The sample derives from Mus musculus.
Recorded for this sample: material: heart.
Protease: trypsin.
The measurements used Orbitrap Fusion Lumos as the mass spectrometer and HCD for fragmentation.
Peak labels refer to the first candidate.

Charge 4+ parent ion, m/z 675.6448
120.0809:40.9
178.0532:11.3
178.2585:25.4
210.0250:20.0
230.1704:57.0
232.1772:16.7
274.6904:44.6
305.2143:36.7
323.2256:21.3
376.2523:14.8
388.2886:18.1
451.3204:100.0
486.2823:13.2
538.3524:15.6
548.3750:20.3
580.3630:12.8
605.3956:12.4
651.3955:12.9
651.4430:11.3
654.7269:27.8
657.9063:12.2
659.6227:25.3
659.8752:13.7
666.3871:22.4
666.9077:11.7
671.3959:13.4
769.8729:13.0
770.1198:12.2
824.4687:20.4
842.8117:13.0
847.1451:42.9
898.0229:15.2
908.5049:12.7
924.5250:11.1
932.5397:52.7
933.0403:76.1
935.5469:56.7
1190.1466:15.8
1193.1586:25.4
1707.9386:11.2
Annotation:
  451.3204 y1
  580.3630 y2
  651.3955 y3
  908.5049 y5
  671.3959 prec-NH3++++
  305.2143 intact tag
Assignment: [+304.2071]-K[+304.2071]MAEQYK[+304.2071]EQAEK[+304.2071]
Estimated confidence: 90%
Chemical formula: C95[13C]28H203N21[15N]8O34S
Cleavages seen: 4 of 11
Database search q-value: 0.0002
Species: Mus musculus
Residues the ladder does not order: K1-K7, E8-Q9